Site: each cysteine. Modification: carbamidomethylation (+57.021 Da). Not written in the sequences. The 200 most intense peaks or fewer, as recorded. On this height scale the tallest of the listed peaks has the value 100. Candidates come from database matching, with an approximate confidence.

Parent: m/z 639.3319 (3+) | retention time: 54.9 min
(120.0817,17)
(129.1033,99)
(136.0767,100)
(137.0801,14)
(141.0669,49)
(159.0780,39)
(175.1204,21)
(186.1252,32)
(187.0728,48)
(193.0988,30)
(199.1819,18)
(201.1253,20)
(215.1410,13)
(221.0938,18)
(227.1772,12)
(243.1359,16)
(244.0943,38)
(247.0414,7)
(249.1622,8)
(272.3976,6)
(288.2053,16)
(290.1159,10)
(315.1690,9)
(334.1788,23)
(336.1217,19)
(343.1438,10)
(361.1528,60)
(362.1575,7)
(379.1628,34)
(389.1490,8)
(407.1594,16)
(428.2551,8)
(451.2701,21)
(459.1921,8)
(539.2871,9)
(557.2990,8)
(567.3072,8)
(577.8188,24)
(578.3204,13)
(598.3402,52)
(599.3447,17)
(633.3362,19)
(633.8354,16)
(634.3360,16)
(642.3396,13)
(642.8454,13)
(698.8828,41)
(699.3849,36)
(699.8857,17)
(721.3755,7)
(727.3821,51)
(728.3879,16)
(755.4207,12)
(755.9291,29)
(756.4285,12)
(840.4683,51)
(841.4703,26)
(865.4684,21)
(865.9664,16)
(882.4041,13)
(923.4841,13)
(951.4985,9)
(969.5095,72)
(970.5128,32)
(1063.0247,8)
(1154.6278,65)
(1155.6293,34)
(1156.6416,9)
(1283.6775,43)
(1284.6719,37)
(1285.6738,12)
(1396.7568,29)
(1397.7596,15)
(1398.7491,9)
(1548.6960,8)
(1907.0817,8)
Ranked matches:
- ADGYILEGKELEFYLR	99%
Modified residues: none
Elemental formula: C89H134N20O27
Calculated monoisotopic mass: 1914.9727 Da
Precursor mass error: +0.6 ppm
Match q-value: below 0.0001
Source protein: 40S ribosomal protein S8 (LOC113492881, A0A7E5VDL2)
Residues: 185-200
Neutral mass: 1914.974 Da
Matched peaks: 175.1204 = y1+ | 288.2053 = y2+ | 451.2701 = y3+ | 598.3402 = y4+ | 727.3821 = y5+ | 840.4683 = y6+ | 969.5095 = y7+ | 1154.6278 = y9+ | 577.8188 = y9++ | 1283.6775 = y10+ | 642.3396 = y10++ | 1396.7568 = y11+ | 698.8828 = y11++ | 755.4207 = y12++ | 865.4684 = y14++ | 187.0728 = b2+ | 244.0943 = b3+ | 407.1594 = b4+ | 951.4985 = y7-H2O+ | 389.1490 = b4-H2O+ | 159.0780 = a2+ | 379.1628 = a4+ | 186.1252 = internal-GK | 193.0988 = internal-GY-CO | 199.1819 = internal-IL-CO | 215.1410 = internal-LE-CO | 221.0938 = internal-GY | 227.1772 = internal-IL | 243.1359 = internal-LE | 315.1690 = internal-EGK | 334.1788 = internal-GYI | 336.1217 = internal-DGY | 428.2551 = internal-LEGK | 120.0817 = F immonium | 136.0767 = Y immonium | 137.0801 = Y immonium 13C | 578.3204 = y9++ 13C | 599.3447 = y4+ 13C | 642.8454 = y10++ 13C | 699.3849 = y11++ 13C | 699.8857 = y11++ 13C2 | 728.3879 = y5+ 13C | 841.4703 = y6+ 13C | 865.9664 = y14++ 13C | 970.5128 = y7+ 13C | 1155.6293 = y9+ 13C | 1156.6416 = y9+ 13C2 | 1284.6719 = y10+ 13C | 1285.6738 = y10+ 13C2 | 1397.7596 = y11+ 13C

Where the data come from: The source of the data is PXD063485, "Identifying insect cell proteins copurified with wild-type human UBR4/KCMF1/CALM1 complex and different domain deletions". The sample is from Trichoplusia ni. The sample was digested using trypsin. Mass spectrometer Orbitrap Exploris 480, fragmentation HCD.